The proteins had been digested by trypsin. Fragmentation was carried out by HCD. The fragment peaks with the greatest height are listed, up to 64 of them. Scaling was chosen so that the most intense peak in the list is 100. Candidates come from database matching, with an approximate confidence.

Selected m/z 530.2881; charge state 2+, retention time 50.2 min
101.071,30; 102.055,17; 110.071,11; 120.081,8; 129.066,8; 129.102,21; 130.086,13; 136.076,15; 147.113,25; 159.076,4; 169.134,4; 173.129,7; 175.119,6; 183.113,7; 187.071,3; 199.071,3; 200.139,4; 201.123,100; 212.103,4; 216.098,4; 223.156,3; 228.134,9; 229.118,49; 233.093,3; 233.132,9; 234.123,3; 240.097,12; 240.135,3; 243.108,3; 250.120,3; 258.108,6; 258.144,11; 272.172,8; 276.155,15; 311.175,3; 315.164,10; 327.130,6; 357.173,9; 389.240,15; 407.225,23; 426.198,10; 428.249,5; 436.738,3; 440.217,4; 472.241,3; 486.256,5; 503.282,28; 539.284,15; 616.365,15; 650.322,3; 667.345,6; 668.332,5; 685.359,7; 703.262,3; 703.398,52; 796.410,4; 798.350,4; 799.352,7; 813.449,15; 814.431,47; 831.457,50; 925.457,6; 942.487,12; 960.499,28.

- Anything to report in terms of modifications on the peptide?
  No, there is none to report.

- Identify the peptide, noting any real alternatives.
  VEQSLNLEK (0.99)

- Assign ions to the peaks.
  imm(Q)	101.071
imm(E)	102.055
y1-H2O+	129.102
y1-NH3+	130.086
y1+	147.113
LN-CO internal	200.139
a2+	201.123
QS internal	216.098
LN internal	228.134
b2+	229.118
EQ-H2O internal	240.097
EQ internal	258.108
y2-H2O+	258.144
y2+	276.155
SLN internal	315.164
b3+	357.173
y3+	389.240
y7-H2O++	407.225
b4-H2O+	426.198
SLNL internal	428.249
y8-NH3++	472.241
y4-NH3+	486.256
y4+	503.282
b5-H2O+	539.284
y5+	616.365
y6+	703.398
y7-H2O+	813.449
y7-NH3+	814.431
y7+	831.457
y8-H2O+	942.487
y8+	960.499

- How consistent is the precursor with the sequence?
  Computed m/z 530.2877, giving +0.8 ppm error.

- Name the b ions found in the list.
  b2 and b3.

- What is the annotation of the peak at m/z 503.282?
  m/z 503.282, ion y4+, the last 4 residues (NLEK), charge 1+.